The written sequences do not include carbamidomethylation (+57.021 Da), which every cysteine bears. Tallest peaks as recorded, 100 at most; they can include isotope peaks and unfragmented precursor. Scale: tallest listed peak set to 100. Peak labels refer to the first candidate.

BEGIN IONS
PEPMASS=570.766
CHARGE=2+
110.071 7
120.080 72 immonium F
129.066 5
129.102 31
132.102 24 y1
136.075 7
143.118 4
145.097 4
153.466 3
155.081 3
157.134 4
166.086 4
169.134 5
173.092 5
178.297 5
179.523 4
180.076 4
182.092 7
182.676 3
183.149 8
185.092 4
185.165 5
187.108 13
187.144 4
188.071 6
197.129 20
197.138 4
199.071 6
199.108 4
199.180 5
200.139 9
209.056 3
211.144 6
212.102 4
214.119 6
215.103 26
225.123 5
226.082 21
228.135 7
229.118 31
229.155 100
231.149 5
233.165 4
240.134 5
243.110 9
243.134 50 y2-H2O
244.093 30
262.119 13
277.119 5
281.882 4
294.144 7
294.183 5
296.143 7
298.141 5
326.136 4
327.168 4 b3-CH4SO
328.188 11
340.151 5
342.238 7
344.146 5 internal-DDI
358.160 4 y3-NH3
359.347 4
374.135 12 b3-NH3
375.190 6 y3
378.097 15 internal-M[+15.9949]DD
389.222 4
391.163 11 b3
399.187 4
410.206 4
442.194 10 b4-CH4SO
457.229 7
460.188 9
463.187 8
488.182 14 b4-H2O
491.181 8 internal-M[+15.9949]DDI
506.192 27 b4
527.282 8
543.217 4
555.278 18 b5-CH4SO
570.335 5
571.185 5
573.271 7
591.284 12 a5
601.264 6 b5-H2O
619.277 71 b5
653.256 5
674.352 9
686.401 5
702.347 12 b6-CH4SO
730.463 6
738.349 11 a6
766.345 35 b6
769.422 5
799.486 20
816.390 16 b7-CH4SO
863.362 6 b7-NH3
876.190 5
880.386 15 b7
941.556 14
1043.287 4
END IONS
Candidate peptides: {"KM[+15.9949]DDIFNEL": 0.99}
Intensity explained: 41%
Backbone bonds with an ion: 6 of 8
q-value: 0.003
From protein: Putative UDP-glucuronosyltransferase ugt-46 (ugt-46, Q10941)
Position in protein: 123-131
Taxon: Caenorhabditis elegans
Neutral mass: 1139.517 Da
Order not fixed by the main ion series: K1-D3

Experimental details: Organism(s): Caenorhabditis elegans. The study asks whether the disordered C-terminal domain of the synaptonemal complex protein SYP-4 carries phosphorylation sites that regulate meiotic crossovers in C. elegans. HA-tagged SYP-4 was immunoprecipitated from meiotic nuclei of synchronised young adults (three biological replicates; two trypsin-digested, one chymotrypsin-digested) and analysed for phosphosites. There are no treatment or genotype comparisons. Proteolysis was carried out with chymotrypsin.